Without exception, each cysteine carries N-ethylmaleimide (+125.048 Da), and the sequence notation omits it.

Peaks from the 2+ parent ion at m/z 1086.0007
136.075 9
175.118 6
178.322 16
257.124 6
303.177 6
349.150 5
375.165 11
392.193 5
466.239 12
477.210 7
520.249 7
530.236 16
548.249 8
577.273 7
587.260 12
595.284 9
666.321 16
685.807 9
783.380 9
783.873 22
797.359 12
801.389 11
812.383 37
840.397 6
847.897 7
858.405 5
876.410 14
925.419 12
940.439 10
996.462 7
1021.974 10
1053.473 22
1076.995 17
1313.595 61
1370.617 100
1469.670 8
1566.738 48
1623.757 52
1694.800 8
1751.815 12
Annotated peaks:
imm. Y	136.08
y(1)	175.12
int GAQ	257.12
y(2)	303.18
b(4)	349.15
int GPYG	375.17
y(3)	466.24
b(6)	477.21
a(7)	520.25
b(7)-H2O	530.24
b(7)	548.25
y(4)-H2O	577.27
b(8)-H2O	587.26
y(4)	595.28
y(5)	666.32
y(12)++	685.81
b(10)-H2O	783.38
y(14)++	783.87
y(6)	797.36
b(10)	801.39
y(15)++	812.38
b(11)-H2O	840.40
y(16)++	847.90
b(11)	858.41
y(17)++	876.41
y(7)	925.42
y(19)++	940.44
y(8)	996.46
y(20)++	1021.97
y(9)	1053.47
prec-H2O++	1077.00
y(11)	1313.60
y(12)	1370.62
y(13)	1469.67
y(14)	1566.74
y(15)	1623.76
y(16)	1694.80
y(17)	1751.82
Possible peptides:
- GAYGAGAGPVGPYGAQMAEYQR (prob. 99%)
Modifications: none
Formula: C95H139N27O30S
Calculated mass: 2169.9902 Da
Mass error: -1.5 ppm
Order not shown by the fragments: G1-A2, P12-Y13

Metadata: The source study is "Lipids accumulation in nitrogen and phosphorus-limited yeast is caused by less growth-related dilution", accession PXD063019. Species listed for the study: Yarrowia lipolytica and Rhodotorula toruloides. The peptides come from proteins digested with trypsin. The fragmentation method was HCD.